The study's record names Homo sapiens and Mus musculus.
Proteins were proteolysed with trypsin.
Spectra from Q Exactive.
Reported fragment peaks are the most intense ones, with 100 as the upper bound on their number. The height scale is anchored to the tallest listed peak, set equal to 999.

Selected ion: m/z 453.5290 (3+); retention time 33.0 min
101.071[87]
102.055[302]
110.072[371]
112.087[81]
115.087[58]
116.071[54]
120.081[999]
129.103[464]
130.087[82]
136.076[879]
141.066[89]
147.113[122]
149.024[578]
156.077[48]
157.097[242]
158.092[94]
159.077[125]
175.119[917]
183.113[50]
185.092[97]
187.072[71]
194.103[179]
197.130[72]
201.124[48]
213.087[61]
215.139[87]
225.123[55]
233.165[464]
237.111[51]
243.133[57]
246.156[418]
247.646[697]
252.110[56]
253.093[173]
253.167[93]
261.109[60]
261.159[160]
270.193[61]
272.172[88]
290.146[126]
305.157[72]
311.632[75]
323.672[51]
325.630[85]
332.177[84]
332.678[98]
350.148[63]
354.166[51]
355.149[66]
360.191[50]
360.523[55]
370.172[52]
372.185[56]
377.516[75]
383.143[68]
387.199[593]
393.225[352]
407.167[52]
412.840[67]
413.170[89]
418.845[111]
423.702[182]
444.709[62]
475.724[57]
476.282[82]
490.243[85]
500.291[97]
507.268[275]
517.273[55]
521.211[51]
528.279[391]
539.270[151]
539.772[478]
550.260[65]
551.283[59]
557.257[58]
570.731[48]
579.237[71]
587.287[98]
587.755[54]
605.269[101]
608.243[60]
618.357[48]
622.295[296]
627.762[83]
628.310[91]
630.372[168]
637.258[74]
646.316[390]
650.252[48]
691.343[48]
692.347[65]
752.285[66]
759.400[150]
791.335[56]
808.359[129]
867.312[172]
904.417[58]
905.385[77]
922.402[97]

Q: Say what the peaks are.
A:
102.055	imm(E)
110.072	imm(H)
112.087	imm(R-NH3)
120.081	imm(F)
157.097	a(2)+
158.092	y(1)-NH3+
175.119	y(1)+
185.092	b(2)+
246.156	y(2)+
350.148	int. PDH
393.225	y(3)+
490.243	y(4)-NH3+
507.268	y(4)+
521.211	int. PDHNG
579.237	y(10)-NH3++
605.269	y(5)-NH3+
608.243	b(6)+
622.295	y(5)+
627.762	y(11)-NH3++
650.252	int. PDHNGE
791.335	y(7)-NH3+
808.359	y(7)+
922.402	y(8)+

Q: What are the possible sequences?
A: SPDHNGEDNFAR 99%